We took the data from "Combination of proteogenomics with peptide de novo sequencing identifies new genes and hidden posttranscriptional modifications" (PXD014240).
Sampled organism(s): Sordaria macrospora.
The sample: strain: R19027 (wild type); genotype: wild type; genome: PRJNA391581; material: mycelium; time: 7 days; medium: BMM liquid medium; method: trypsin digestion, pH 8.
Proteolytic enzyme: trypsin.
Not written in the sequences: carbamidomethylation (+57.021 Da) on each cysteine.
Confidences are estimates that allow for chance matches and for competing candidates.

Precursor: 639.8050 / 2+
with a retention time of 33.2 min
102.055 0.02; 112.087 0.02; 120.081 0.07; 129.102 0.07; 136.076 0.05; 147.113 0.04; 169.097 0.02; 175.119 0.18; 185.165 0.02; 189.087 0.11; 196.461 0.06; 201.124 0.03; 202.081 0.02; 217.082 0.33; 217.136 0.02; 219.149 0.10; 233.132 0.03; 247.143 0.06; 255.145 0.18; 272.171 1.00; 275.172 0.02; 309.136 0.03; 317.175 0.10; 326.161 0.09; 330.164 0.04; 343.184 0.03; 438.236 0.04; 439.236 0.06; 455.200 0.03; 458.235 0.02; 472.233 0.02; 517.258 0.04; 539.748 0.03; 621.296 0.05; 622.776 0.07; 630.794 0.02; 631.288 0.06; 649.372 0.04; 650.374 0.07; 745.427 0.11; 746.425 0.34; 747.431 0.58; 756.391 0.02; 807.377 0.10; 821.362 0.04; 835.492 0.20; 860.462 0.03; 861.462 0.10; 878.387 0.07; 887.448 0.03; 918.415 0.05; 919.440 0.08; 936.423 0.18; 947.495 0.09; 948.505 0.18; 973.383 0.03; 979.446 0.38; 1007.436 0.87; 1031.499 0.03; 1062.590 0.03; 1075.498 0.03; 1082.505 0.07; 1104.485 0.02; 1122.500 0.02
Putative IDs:
1. WREWYGEPR (99%)
Modifications: none | Elemental formula: C60H79N17O15 | Calculated monoisotopic mass: 1277.5942 Da | Error: +1.0 ppm | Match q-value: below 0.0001 | Protein: Multicopper oxidase (SMACR_03042, A0A8S8ZTW7) | Residues: 724-732 | Measured neutral mass: 1277.595 Da | Order taken from the database: W1-R2
Assignments: 175.119: y1+, 272.171: y2+, 458.235: y4+, 621.296: y5+, 807.377: y6+, 936.423: y7+, 343.184: b2+, 472.233: b3+, 821.362: b5+, 878.387: b6+, 1007.436: b7+, 1104.485: b8+, 255.145: y2-NH3+, 918.415: y7-H2O+, 1075.498: y8-NH3+, 326.161: b2-NH3+, 455.200: b3-NH3+, 979.446: a7+, 630.794: precursor-H2O++, 631.288: precursor-NH3++, 102.055: Imm-E, 112.087: Imm-R-NH3, 136.076: Imm-Y
Probable second peptide in the scan: SEISNPPIYGAK, charge 2, m/z 638.33; its peaks: 147.113: y1+, 217.082: b2+, 275.172: y3+, 330.164: b3+, 438.236: y4+, 745.427: y7+